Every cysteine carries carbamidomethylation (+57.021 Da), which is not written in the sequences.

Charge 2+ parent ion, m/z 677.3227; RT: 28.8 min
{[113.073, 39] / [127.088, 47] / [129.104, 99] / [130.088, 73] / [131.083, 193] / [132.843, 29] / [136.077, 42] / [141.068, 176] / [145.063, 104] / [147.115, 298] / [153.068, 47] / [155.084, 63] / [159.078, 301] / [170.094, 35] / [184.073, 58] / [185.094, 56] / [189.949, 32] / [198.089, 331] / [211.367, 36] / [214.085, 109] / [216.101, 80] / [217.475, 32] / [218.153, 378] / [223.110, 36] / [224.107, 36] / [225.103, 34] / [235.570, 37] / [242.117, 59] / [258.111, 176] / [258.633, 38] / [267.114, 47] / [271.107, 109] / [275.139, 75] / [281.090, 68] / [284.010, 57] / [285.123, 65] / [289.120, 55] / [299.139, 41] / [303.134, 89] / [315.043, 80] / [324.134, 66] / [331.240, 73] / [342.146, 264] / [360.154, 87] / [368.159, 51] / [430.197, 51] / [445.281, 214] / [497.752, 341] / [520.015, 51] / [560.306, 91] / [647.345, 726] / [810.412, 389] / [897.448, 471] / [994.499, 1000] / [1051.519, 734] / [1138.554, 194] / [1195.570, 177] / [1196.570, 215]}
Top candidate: ASGSGPSYSN[Deamidated]NLAK (confidence 95%)
Modified residues: deamidation on N10 | Formula: C56H88N16O23 | Precursor error: +7.4 ppm | Share of listed intensity explained: 86% | Neutral mass: 1352.631 Da | Residues whose order the peaks leave open: A1-S2
Assigned peaks:
mz,ion
147.115,y1
218.153,y2
331.240,y3
445.281,y4
560.306,y5
647.345,y6
810.412,y7
897.448,y8
994.499,y9
497.752,y9^2
1051.519,y10
1138.554,y11
1195.570,y12
159.078,b2
216.101,b3
303.134,b4
360.154,b5
129.104,y1-H2O
130.088,y1-NH3
141.068,b2-H2O
198.089,b3-H2O
285.123,b4-H2O
342.146,b5-H2O
131.083,a2
275.139,a4
127.088,int. GP-CO
145.063,int. SG
155.084,int. GP
185.094,int. PS
224.107,int. SGP-H2O
242.117,int. SGP
289.120,int. SGSG
299.139,int. GSGP
430.197,int. SN[Deamidated]NL
136.077,Imm-Y
1196.570,y12 M+1

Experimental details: The biological source of the sample is Homo sapiens. The protease here was trypsin. MS/MS fragmentation: HCD.